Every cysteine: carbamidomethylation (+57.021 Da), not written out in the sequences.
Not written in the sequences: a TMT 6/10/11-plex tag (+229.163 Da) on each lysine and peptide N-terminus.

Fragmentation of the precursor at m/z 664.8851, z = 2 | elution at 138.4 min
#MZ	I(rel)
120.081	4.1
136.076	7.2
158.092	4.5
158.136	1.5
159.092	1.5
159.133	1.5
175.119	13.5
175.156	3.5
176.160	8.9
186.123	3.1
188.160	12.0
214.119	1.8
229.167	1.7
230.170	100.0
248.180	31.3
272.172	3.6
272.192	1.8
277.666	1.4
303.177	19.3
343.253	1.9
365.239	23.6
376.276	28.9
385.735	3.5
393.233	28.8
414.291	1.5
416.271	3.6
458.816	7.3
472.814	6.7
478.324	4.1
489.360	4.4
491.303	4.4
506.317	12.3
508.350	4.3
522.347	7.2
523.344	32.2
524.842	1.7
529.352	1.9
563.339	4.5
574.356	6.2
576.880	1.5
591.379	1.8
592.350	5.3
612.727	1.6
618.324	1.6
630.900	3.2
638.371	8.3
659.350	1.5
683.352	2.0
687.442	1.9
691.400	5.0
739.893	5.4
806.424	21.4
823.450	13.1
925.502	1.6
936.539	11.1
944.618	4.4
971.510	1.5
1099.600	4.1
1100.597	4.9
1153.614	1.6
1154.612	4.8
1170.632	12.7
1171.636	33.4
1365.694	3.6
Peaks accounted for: 376.28 -> y1; 523.34 -> y2; 638.37 -> y3; 823.45 -> y5; 936.54 -> y6; 393.23 -> b1; 506.32 -> b2; 563.34 -> b3; 691.40 -> b4; 806.42 -> b5; 365.24 -> a1; 478.32 -> a2; 120.08 -> imm. F; 136.08 -> imm. Y; 230.17 -> tag ion
Possible identities:
* YLGQDFK (prob. 0.99)
Mods: only the fixed ones
Bond coverage: 6 of 6
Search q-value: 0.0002
From protein: Calpain-8 (CAPN8, A6NHC0)
Protein positions: 27-33
Taxon: Homo sapiens
Stretches of unproven order: none

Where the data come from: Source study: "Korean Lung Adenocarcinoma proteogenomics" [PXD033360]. The sample under study is from Homo sapiens. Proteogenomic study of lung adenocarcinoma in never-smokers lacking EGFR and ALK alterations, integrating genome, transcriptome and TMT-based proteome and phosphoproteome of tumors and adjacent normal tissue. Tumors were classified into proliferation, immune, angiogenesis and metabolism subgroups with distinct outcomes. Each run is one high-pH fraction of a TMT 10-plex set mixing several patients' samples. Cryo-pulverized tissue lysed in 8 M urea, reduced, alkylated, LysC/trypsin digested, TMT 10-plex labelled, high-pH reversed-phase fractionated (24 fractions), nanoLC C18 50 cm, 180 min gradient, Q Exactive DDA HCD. Conditions of this sample: material: lung tissue; clinical group: never-smoker lung adenocarcinoma without EGFR or ALK alteration; extract: tryptic peptides, high-pH reversed-phase fraction, global proteome; fraction: 10. The protein sample was treated with trypsin for digestion. Note that the data were acquired on Q Exactive with HCD fragmentation.